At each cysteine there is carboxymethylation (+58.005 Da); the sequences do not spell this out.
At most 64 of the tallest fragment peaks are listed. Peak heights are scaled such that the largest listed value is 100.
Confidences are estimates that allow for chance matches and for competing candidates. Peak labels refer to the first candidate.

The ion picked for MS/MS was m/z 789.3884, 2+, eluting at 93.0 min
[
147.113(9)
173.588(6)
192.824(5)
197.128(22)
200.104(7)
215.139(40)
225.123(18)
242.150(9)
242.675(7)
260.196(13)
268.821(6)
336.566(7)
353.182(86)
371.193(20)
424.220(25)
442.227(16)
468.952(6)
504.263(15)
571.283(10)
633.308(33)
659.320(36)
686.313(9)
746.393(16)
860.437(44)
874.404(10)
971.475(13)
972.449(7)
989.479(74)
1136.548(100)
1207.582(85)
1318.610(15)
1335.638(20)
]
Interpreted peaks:
147.113,y1
200.104,int. QA
215.139,a2
225.123,b2-H2O
242.150,int. LQ
260.196,y2
353.182,b3-H2O
371.193,b3
424.220,b4-H2O
442.227,b4
504.263,y4
571.283,b5-H2O
633.308,y5
659.320,y11-H2O²⁺
746.393,y6
860.437,y7
971.475,y8-H2O
972.449,y8-NH3
989.479,y8
1136.548,y9
1207.582,y10
1318.610,y11-NH3
1335.638,y11
Best hit: ELQAFENIEDEIK [0.99]
Modified residues: none
Elemental formula: C69H108N16O26
Matched intensity: 90%
Bond coverage: 10 of 12
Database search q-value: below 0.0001
Residues the ladder does not order: E1-L2, D10-E11

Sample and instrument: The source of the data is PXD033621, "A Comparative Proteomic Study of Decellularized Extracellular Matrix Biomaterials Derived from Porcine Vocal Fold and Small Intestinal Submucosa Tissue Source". The sample was sourced from Sus scrofa. Recorded for this sample: material: vocal fold; treatment: native (not decellularized). enzyme=trypsin. These spectra were measured on Orbitrap Fusion.